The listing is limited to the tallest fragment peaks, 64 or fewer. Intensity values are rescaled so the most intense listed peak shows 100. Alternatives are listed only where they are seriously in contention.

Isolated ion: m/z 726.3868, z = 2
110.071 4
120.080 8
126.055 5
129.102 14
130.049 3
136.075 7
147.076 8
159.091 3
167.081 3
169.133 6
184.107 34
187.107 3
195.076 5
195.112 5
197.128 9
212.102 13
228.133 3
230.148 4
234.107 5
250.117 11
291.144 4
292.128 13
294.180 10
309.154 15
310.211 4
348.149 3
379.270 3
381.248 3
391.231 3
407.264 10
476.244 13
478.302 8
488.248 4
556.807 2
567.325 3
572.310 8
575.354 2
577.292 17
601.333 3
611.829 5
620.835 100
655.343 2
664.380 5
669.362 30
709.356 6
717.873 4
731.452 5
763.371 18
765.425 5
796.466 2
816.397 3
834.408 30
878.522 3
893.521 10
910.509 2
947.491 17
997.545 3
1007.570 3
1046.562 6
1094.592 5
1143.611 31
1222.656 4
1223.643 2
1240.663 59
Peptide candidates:
- NPPPVIAWTKGGSQ: high, 99%
Calculated mass: 1450.7569 Da
Precursor mass error: +1.5 ppm
Bonds covered: 12 of 13
Protein match: Peroxidasin homolog (PXDN, Q92626)
Protein positions: 459-472
Precursor neutral mass: 1450.759 Da
Stretches of unproven order: none
Ions assigned: y12^2 = 620.84, y12 = 1240.66, a2 = 184.11, y11 = 1143.61, y8 = 834.41, y13^2 = 669.36, y7 = 763.37, y9 = 947.49, y6 = 577.29, b3 = 309.15, b2 = 212.10, y5 = 476.24, b3-NH3 = 292.13, internal PPVI = 407.26, internal PPV = 294.18, internal PV = 197.13, y1 = 147.08, y11^2 = 572.31, internal PPVIA = 478.30, y10 = 1046.56, internal PV-CO = 169.13, internal PP = 195.11, internal PPVIAW = 664.38, b2-NH3 = 195.08, y2 = 234.11, y12-H2O^2 = 611.83, y12-H2O = 1222.66, b5-NH3 = 488.25, p-NH3^2 = 717.87, b3-H2O = 291.14, internal TK = 230.15, internal PVI = 310.21, y4 = 348.15, internal PVIA = 381.25, b6-NH3 = 601.33, internal PVIAW = 567.33, imm(W) = 159.09, y8-H2O = 816.40, internal PPPV = 391.23, y1-NH3 = 130.05, internal PPPVIA = 575.35, y12-NH3 = 1223.64

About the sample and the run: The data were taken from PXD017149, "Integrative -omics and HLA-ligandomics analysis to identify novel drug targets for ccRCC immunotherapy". Material from Homo sapiens was analysed. HLA class I (W6/32) and class II (Tü39, L243) peptide complexes immunoaffinity purified from tissue; peptides analysed by reversed-phase nanoLC-MS/MS on LTQ Orbitrap, five technical replicates per sample; Proteome Discoverer search, unspecific cleavage, 5% FDR. Protease treatment was omitted before the peptides were measured. Setup: LTQ Orbitrap, HCD.